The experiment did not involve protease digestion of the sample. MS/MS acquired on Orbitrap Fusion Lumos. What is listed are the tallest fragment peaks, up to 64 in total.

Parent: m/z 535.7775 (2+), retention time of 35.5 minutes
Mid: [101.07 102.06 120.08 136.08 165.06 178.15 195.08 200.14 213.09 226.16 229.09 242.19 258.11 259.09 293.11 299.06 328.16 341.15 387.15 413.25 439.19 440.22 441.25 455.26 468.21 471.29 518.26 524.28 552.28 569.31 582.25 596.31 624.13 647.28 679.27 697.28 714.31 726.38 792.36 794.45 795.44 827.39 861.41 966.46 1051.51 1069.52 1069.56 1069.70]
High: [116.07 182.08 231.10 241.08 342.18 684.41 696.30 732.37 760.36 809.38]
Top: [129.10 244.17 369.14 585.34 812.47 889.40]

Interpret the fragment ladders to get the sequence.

The precursor is at m/z 535.7775, its charge is 2+, and its neutral mass is 1069.540 Da.

Stepping through the y ions from the C-terminus, beginning from water plus a proton (19.018):
y1 116.07: +97.05 = P
y2 244.17: +128.10 = K
y4 471.29: +227.12 = possibly A + R, or L/I + N, or Q + V
y5 585.34: +114.05 = N
y6 684.41: +99.07 = V
y7 812.47: +128.06 = Q
Beyond the last y ion, up to the whole peptide (MH+): 258.08 = tentatively E + E

b series | from N-terminus | start H+ (1.007):
b2 259.09: +258.08 = tentatively E + E
b3 387.15: +128.06 = Q
b(n) 714.31: +327.16 = a gap, left open
b(n) 827.39: +113.08 = L/I
Going from the last b ion to the whole peptide (MH+ minus water): 225.15 = possibly K + P

b 714.31 plus y 471.29 differs from the neutral mass plus two protons by 114.04 = N

What the steps support is (258.08 Da)QVNNLKP; they leave the rest open. I and L are not distinguished.

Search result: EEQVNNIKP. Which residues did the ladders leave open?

Gap 258.08 -> EE (258.085)
Calculated mass 1069.540 Da; observed 1069.540 Da.

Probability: 99%
Assignments:
  101.07 immonium Q
  102.06 a1
  116.07 y1
  226.16 y2-H2O
  229.09 internal NN
  231.10 a2
  241.08 b2-H2O
  242.19 internal IK
  244.17 y2
  258.11 internal EQ
  259.09 b2
  328.16 internal VNN
  342.18 internal QVN
  369.14 b3-H2O
  387.15 b3
  441.25 internal VNNI
  468.21 b4-H2O
  471.29 y4
  582.25 b5-H2O
  585.34 y5
  684.41 y6
  696.30 b6-H2O
  697.28 b6-NH3
  714.31 b6
  795.44 y7-NH3
  809.38 b7-H2O
  812.47 y7
  827.39 b7